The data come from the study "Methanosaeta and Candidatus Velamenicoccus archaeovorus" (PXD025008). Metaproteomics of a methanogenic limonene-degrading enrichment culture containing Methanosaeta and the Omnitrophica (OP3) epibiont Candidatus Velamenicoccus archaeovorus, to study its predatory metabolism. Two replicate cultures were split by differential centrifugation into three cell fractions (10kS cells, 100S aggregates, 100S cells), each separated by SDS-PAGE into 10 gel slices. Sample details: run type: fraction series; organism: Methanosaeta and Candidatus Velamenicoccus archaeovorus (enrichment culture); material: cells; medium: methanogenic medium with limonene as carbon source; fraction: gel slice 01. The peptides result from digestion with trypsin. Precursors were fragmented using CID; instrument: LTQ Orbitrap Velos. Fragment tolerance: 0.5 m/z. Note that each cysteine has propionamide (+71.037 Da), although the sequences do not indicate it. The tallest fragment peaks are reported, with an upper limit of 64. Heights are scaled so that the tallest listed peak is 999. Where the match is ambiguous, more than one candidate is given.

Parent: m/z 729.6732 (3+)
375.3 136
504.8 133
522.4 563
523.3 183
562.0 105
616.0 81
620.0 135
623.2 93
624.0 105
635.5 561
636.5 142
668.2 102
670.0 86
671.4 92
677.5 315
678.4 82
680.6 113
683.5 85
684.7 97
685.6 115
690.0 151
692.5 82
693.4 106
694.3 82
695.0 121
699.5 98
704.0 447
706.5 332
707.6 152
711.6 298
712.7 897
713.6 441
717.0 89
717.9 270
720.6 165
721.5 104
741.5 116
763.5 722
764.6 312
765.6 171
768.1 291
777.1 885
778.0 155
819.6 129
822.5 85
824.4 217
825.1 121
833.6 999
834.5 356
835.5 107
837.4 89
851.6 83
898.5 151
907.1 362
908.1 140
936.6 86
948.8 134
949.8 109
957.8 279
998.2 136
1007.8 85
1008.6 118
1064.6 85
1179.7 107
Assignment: DGLHSSPAGWDDDAGALFTVR
Estimated confidence: 0.99
Matched intensity: 60%
Cleavages seen: 11 of 20
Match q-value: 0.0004
Precursor neutral mass: 2185.998 Da
Order not fixed by the main ion series: D1-G9, V20-R21
Explained peaks:
375.3 → y3
504.8 → b10++
522.4 → y4
523.3 → y4 iso1
620.0 → b12++
635.5 → y5
636.5 → y5 iso1
677.5 → b13++
683.5 → y12++
704.0 → b14-H2O++
706.5 → y6
707.6 → y6 iso1
712.7 → b14++
741.5 → b15++
763.5 → y7
764.6 → y7 iso1
768.1 → b16-H2O++
777.1 → b16++
822.5 → b9
833.6 → b17++
907.1 → b18++
957.8 → b19++
1064.6 → y10
1179.7 → y11